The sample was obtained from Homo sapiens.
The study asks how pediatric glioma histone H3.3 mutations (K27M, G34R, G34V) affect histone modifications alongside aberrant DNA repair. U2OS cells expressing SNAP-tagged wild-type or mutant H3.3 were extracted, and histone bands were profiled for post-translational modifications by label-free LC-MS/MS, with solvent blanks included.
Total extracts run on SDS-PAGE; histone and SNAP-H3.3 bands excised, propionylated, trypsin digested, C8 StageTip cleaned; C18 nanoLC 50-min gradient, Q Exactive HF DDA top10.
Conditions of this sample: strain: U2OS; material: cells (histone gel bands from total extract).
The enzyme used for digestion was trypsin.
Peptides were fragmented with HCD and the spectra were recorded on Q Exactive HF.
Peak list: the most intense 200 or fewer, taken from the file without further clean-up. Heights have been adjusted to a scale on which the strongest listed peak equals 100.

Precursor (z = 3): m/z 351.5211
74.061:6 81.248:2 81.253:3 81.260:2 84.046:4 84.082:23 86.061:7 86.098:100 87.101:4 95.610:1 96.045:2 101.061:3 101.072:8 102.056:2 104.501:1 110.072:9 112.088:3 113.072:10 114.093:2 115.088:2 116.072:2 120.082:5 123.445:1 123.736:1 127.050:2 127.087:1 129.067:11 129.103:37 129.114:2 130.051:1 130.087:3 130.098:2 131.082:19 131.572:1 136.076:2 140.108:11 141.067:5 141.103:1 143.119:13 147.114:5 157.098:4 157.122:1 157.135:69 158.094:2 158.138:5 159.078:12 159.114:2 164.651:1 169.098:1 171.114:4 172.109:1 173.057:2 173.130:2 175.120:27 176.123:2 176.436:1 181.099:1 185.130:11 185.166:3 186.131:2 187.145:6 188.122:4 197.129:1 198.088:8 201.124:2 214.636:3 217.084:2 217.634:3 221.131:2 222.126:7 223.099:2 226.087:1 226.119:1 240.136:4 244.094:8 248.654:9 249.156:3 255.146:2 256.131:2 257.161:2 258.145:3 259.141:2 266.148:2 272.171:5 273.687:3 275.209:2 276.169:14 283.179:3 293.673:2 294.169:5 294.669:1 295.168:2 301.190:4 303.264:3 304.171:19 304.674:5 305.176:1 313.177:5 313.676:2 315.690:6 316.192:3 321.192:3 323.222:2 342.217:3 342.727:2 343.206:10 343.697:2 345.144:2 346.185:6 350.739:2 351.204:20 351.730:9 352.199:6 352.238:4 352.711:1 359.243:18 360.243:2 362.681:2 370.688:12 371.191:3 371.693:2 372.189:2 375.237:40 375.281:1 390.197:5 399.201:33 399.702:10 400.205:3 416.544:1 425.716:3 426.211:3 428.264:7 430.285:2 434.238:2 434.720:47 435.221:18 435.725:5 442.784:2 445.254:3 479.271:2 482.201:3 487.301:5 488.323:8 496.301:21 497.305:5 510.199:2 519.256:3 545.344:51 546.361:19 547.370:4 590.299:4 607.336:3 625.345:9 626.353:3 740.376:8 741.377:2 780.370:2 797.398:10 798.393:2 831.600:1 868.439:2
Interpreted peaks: 84.046 E-H2O immonium, 86.098 L/I immonium, 87.101 L/I immonium isotope, 101.072 int. AG-CO, 102.056 E immonium, 110.072 H immonium, 112.088 R-NH3 immonium, 129.067 int. AG, 129.114 R immonium, 157.135 a2, 158.094 y1-NH3, 158.138 a2 isotope, 173.057 int. GD, 175.120 y1, 176.123 y1 isotope, 185.130 b2, 186.131 b2 isotope, 244.094 int. AGD, 248.654 y3^2, 249.156 y3^2 isotope, 304.171 y4-H2O^2, 304.674 y4-H2O^2 isotope, 305.176 y4-H2O^2 2nd isotope, 313.177 y4^2, 313.676 y4^2 isotope, 342.217 y2-NH3, 359.243 y2, 360.243 y2 isotope, 370.688 y5^2, 371.191 y5^2 isotope, 371.693 y5^2 2nd isotope, 390.197 y6-H2O^2, 399.201 y6^2, 399.702 y6^2 isotope, 400.205 y6^2 2nd isotope, 425.716 y7-H2O^2, 426.211 y7-NH3^2, 434.720 y7^2, 435.221 y7^2 isotope, 435.725 y7^2 2nd isotope, 479.271 y3-NH3, 496.301 y3, 497.305 y3 isotope, 607.336 y4-H2O, 625.345 y4, 626.353 y4 isotope, 740.376 y5, 741.377 y5 isotope, 780.370 y6-NH3, 797.398 y6, 868.439 y7
Leading candidate: AIAGDEHK(+56.03)R
Confidence in the match: 90%
PTMs: propionylation on K8
Elemental formula: C44H73N15O15
Monoisotopic mass: 1051.5411 Da
Precursor mass error: +0.4 ppm
Matched intensity: 50%
Bonds covered: 7 of 8
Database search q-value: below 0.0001
Residues whose order the peaks leave open: A1-I2